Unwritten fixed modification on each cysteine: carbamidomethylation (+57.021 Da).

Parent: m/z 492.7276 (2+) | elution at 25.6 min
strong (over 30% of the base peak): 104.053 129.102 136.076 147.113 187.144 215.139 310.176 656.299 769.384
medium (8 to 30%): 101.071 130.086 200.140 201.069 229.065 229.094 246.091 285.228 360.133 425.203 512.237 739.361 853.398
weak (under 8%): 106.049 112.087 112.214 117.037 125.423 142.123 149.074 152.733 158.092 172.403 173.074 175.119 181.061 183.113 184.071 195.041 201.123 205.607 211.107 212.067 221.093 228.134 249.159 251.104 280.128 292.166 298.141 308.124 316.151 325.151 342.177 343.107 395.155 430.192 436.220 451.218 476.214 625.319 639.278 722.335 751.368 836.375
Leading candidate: MNNLSDYK
Conf.: very high
Elemental formula: C41H65N11O15S
Precursor error: +2.5 ppm
Share of listed intensity explained: 56%
Bond coverage: 7 of 7
Protein: Electron transfer flavoprotein subunit alpha (TPE_1253, S5ZZM0)
Residues: 1-8
Explained peaks: imm M 104.053, y1-H2O 129.102, y1-NH3 130.086, imm Y 136.076, y1 147.113, int. LS-H2O 183.113, int. NL-CO 200.140, int. LS 201.123, int. NL 228.134, b2-NH3 229.065, int. NN 229.094, b2 246.091, y2-H2O 292.166, int. LSD-H2O 298.141, y2 310.176, int. LSD 316.151, int. NNL 342.177, b3-NH3 343.107, b3 360.133, y3 425.203, int. NLSD 430.192, y4 512.237, y5 625.319, y6-NH3 722.335, y6 739.361, y7-NH3 836.375, y7 853.398

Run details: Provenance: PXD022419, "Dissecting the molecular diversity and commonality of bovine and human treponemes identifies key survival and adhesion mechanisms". Conditions of this sample: organism: Treponema pedis; material: cell pellet. Proteins were subjected to digestion with trypsin. MS used: Q Exactive.